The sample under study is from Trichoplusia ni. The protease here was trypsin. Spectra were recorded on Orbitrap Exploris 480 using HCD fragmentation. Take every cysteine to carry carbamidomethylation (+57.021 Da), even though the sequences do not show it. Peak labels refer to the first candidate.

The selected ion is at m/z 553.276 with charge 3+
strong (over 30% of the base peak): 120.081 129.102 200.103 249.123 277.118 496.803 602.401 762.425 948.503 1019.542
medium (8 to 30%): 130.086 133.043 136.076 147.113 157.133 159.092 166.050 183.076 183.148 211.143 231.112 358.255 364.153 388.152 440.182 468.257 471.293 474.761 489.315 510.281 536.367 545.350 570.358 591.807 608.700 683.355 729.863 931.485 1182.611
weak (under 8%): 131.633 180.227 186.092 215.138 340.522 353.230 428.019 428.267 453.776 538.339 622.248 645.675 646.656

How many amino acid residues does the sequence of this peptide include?
The peptide is 13 residues long.

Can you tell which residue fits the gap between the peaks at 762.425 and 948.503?
Gap of 186.078 observed, consistent with residue mass 186.079 for tryptophan (W).

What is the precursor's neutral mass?
1656.806 Da, the result of (m/z minus 1.00728) times 3.

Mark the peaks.
147.113  y1 +K
489.315  y4 +VRS
602.401  y5 +L
762.425  y6 +C
948.503  y7 +W
474.761  y7++
1019.542  y8 +A
510.281  y8++
1182.611  y9 +Y
591.807  y9++
729.863  y11++ +FE
200.103  b2 +AQ
129.102  y1-H2O
130.086  y1-NH3
931.485  y7-NH3
183.076  b2-NH3
622.248  b5-NH3
249.123  internal-FE-CO
277.118  internal-FE
364.153  internal-EYA
440.182  internal-FEY
120.081  imm(F)
133.043  imm(C(cam))
136.076  imm(Y)
159.092  imm(W)

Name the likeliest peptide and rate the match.
1) AQFEYAWCLVRSK: 0.99